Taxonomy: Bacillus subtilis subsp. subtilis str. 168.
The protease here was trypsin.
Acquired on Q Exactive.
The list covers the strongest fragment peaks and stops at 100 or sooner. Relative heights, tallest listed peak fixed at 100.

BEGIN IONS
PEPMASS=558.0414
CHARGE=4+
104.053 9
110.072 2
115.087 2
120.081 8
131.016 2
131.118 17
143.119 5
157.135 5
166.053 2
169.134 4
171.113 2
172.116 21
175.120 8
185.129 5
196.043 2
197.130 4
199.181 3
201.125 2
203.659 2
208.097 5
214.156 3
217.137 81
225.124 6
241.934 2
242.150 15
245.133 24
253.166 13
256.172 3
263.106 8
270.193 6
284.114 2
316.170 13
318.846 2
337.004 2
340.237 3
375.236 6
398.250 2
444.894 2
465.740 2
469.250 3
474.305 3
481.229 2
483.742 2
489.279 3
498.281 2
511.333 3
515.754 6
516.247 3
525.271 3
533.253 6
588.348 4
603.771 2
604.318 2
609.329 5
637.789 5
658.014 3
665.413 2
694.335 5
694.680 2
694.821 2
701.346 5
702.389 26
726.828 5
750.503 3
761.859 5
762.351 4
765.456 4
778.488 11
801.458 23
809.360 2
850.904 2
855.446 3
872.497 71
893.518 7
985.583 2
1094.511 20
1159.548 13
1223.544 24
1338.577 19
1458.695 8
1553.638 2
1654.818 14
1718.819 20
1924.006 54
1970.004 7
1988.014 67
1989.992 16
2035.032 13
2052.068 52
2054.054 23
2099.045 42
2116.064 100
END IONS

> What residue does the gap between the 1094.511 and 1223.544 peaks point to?
gap=129.033; residue=glutamate (E); residue mass=129.043

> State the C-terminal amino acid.
The residue is methionine (M).

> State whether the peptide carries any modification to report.
Yes, the peptide has oxidation on M18.

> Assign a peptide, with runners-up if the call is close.
IQLRPVAIDEERFENRPM(ox)
Assignment confidence: 99%

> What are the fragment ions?
104.053 -> Imm-M | 120.081 -> Imm-F | 166.053 -> y1 | 214.156 -> a2 | 225.124 -> b2-17 | 242.150 -> b2 | 256.172 -> b4^2 | 263.106 -> y2 | 398.250 -> internal QLR | 469.250 -> y4-64 | 511.333 -> b4 | 533.253 -> y4 | 603.771 -> y9-17^2 | 604.318 -> b15^3 | 702.389 -> b12-17^2 | 750.503 -> a7 | 761.859 -> y12^2 | 778.488 -> b7 | 809.360 -> y6 | 850.904 -> y14-18^2 | 1094.511 -> y8 | 1159.548 -> y9-64 | 1223.544 -> y9 | 1338.577 -> y10 | 1458.695 -> y12-64 | 1654.818 -> y14-64 | 1718.819 -> y14 | 1924.006 -> y16-64 | 1970.004 -> y16-18 | 1988.014 -> y16 | 2052.068 -> y17-64 | 2099.045 -> y17-17 | 2116.064 -> y17

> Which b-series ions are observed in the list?
b2, b4, b7 and b15.

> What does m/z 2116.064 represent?
It is y17 at m/z 2116.064: the last 17 residues (QLRPVAIDEERFENRPM), charge 1+.

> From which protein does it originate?
Dihydrolipoyllysine-residue succinyltransferase component of 2-oxoglutarate dehydrogenase complex (odhB, P16263), residues 362 to 379.

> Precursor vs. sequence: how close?
With a calculated m/z of 558.0416, the error comes to -0.3 ppm.